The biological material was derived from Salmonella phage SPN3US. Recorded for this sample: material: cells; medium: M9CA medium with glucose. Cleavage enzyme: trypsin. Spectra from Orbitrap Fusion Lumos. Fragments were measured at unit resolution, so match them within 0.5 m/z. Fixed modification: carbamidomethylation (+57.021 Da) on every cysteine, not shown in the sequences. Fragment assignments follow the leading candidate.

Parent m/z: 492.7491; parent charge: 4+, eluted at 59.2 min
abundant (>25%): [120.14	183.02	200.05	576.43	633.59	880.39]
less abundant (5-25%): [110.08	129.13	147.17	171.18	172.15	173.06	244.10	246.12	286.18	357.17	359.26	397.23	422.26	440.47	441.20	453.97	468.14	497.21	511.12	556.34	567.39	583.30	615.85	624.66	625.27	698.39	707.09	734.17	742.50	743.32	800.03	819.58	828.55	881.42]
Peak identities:
y1 147.17
y2 246.12
y3 359.26
y5 583.30
y6 743.32
y7 880.39
y8 2+ 497.21
y10 2+ 576.43
y11 2+ 633.59
y12 2+ 707.09
y13 2+ 742.50
y14 2+ 800.03
y15 2+ 828.55
b2 200.05
b6 556.34
y1-H2O 129.13
y10-H2O 2+ 567.39
y15-H2O 2+ 819.58
b2-NH3 183.02
b5-NH3 468.14
imm. H 110.08
imm. F 120.14
y7 13C 881.42
Best match: AQLGDAFNGTIHCSHIVK
Confidence: high, 99%
Modified residues: only the fixed ones | Chemical formula: C85H134N26O26S | Precursor error: -0.5 ppm | Explained intensity: 73% | Bond coverage: 14 of 17 | From protein: Uncharacterized protein (SPN3US_0022, G5DEB5) | Position in protein: 448-465 | Species: Salmonella phage | Measured neutral mass: 1966.967 Da | Order taken from the database: A1-Q2, G9-T10, S14-H15